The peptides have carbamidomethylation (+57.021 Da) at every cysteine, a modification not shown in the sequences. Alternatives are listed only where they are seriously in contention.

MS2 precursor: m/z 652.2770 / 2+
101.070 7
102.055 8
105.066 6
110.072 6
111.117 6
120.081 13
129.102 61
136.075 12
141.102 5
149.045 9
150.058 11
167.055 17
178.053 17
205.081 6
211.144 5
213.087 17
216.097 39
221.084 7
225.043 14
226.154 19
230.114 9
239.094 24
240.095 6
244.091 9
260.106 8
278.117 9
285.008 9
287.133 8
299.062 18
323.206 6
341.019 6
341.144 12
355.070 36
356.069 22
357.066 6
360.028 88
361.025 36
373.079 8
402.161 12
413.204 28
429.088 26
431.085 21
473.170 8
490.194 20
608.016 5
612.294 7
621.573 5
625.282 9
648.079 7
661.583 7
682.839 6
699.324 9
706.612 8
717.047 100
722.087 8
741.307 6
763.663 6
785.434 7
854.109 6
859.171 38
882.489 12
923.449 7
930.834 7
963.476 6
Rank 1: SQADPLSDPDQM
P(correct): 90%
Modified residues: none | Monoisotopic mass: 1302.5398 Da | Precursor mass error: -0.3 ppm | Bonds covered: 8 of 11 | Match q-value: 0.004
Fragment annotation: 150.058 y1+, 278.117 y2+, 490.194 y4+, 216.097 b2+, 287.133 b3+, 402.161 b4+, 612.294 b6+, 699.324 b7+, 260.106 y2-H2O+, 473.170 y4-NH3+, 101.070 imm Q

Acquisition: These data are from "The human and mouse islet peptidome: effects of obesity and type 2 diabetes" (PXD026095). The study covers Homo sapiens and Mus musculus. Digestion: none; peptides measured without protease treatment. Instrument: Q Exactive.